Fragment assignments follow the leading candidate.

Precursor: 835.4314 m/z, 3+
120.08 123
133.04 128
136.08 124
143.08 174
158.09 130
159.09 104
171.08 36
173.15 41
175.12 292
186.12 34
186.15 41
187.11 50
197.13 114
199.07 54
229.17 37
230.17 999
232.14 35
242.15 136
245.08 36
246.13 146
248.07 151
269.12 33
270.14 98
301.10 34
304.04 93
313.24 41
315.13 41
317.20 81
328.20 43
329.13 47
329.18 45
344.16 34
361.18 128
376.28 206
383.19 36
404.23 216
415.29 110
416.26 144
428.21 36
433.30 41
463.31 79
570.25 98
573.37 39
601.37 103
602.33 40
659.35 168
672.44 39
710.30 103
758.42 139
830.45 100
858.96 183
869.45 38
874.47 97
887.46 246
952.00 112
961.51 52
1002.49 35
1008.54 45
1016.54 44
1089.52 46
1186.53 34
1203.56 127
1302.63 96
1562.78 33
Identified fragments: 175.12 [y1] | 232.14 [y2] | 416.26 [y4] | 602.33 [y6] | 659.35 [y7] | 758.42 [y8] | 887.46 [y9] | 1002.49 [y10] | 1089.52 [y11] | 1203.56 [y12] | 1302.63 [y13] | 830.45 [y14²⁺] | 858.96 [y15²⁺] | 1008.54 [y17²⁺] | 143.08 [b2] | 242.15 [b3] | 329.18 [b4] | 158.09 [y1-NH3] | 328.20 [y3-NH3] | 869.45 [y9-H2O] | 1186.53 [y12-NH3] | 315.13 [int GGEA] | 601.37 [int WGK(tmt)] | 133.04 [immonium C(cam)] | 159.09 [immonium W] | 230.17 [whole tag]
Interpretation: AAVSC(cam)LWGK(tmt)VNSDEVGGEALGR
Assignment confidence: 0.99
Modifications: carbamidomethylation on C5 and a TMT 6/10/11-plex tag on K9; Mass error: +1.3 ppm; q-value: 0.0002; Observed mass: 2503.272 Da; Order taken from the database: L6-W7, G17-E18, A19-L20

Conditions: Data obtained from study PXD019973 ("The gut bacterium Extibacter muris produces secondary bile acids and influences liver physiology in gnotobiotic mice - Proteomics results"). Origin (species): Mus musculus. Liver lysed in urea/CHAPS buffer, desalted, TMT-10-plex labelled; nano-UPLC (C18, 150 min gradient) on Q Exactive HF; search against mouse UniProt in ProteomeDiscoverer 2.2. The peptides result from digestion with trypsin. The peptides were measured on Q Exactive HF.